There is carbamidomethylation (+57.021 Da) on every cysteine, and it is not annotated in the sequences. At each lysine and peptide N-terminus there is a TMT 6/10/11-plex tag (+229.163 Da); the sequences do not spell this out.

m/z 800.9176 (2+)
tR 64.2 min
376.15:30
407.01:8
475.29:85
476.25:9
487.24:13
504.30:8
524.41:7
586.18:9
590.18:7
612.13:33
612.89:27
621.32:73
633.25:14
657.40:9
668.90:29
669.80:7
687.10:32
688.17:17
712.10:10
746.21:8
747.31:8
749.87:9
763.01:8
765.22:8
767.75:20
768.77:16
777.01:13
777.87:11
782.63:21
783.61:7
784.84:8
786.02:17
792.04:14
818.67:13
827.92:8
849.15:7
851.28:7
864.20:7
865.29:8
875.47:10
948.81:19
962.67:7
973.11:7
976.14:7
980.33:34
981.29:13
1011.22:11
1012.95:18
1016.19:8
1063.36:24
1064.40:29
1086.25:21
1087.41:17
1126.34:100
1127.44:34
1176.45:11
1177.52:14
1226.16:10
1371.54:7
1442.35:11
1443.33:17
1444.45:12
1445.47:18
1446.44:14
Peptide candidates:
  FEDENFDVK (firm)
Mods: only the fixed ones
Elemental formula: C67[13C]8H111N13[15N]2O23
Calculated monoisotopic mass: 1599.8186 Da
Precursor mass error: +1.3 ppm
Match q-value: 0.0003
Measured neutral mass: 1599.821 Da
Order not fixed by the main ion series: F1-D3
Peak annotations:
376.15:30 <y1>
407.01:8 <?>
475.29:85 <y2>
476.25:9 <y2 M+1>
487.24:13 <?>
504.30:8 <?>
524.41:7 <?>
586.18:9 <?>
590.18:7 <y3>
612.13:33 <?>
612.89:27 <?>
621.32:73 <b3>
633.25:14 <?>
657.40:9 <?>
668.90:29 <?>
669.80:7 <?>
687.10:32 <?>
688.17:17 <?>
712.10:10 <?>
746.21:8 <?>
747.31:8 <?>
749.87:9 <?>
763.01:8 <?>
765.22:8 <?>
767.75:20 <?>
768.77:16 <?>
777.01:13 <?>
777.87:11 <?>
782.63:21 <?>
783.61:7 <?>
784.84:8 <?>
786.02:17 <?>
792.04:14 <p-18^2>
818.67:13 <?>
827.92:8 <?>
849.15:7 <?>
851.28:7 <y5>
864.20:7 <b5>
865.29:8 <?>
875.47:10 <?>
948.81:19 <?>
962.67:7 <?>
973.11:7 <?>
976.14:7 <?>
980.33:34 <y6>
981.29:13 <y6 M+1>
1011.22:11 <b6>
1012.95:18 <?>
1016.19:8 <?>
1063.36:24 <?>
1064.40:29 <?>
1086.25:21 <?>
1087.41:17 <?>
1126.34:100 <b7>
1127.44:34 <b7 M+1>
1176.45:11 <?>
1177.52:14 <?>
1226.16:10 <?>
1371.54:7 <?>
1442.35:11 <?>
1443.33:17 <?>
1444.45:12 <?>
1445.47:18 <?>
1446.44:14 <?>

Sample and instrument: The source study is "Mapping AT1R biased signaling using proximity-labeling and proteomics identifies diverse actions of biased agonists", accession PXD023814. Material from Homo sapiens was analysed. Sample conditions: material: cells (streptavidin-enriched proximity-labeled proteins); genotype: doxycycline-inducible AT1R-APEX overexpression; extract: biotin-streptavidin enrichment; method: TMT multiplexed labeling, Orbitrap. The peptides come from proteins digested with trypsin. The data were collected using CID fragmentation. MS2 resolution: low (0.5 m/z tolerance).